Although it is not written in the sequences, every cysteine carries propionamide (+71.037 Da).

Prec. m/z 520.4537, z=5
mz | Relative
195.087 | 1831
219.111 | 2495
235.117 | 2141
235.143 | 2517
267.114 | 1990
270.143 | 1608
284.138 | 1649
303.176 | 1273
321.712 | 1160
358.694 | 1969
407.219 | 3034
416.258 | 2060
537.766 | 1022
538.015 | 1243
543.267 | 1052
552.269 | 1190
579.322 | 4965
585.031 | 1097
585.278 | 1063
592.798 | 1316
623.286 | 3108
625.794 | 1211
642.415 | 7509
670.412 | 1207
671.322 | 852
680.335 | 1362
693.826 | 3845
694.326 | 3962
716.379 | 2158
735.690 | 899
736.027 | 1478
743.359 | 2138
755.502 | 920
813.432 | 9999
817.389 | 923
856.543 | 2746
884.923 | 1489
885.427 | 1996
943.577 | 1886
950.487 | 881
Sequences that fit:
- VYMGHGGKPWVSDFSHPHYLAGR - 99%
Modifications: none
Error: -2.5 ppm
Cleavages seen: 11 of 22
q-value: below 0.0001
Protein: Cytosolic non-specific dipeptidase (CNDP2, Q96KP4)
Protein positions: 376-398
Taxon: Homo sapiens
Annotation:
* 195.087 = int(GH)
* 235.117 = int(HP)
* 235.143 = a2
* 284.138 = int(PW)
* 303.176 = y3
* 358.694 = y6^2
* 407.219 = y7^2
* 416.258 = y4
* 579.322 = y5
* 592.798 = y10^2
* 693.826 = y12^2
* 694.326 = y12^2+i
* 716.379 = y6
* 735.690 = y20^3
* 736.027 = y20^3+i
* 743.359 = y13^2
* 813.432 = y7
* 884.923 = y15^2
* 885.427 = y15^2+i
* 950.487 = y8

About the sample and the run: The sample was obtained from Homo sapiens. Conditions of this sample: material: brain tissue, Brodmann area 39; extract: sarkosyl-insoluble fraction; clinical group: progressive supranuclear palsy. The digesting enzyme was trypsin. The fragmentation method was HCD, and the measurements were made on Q Exactive HF.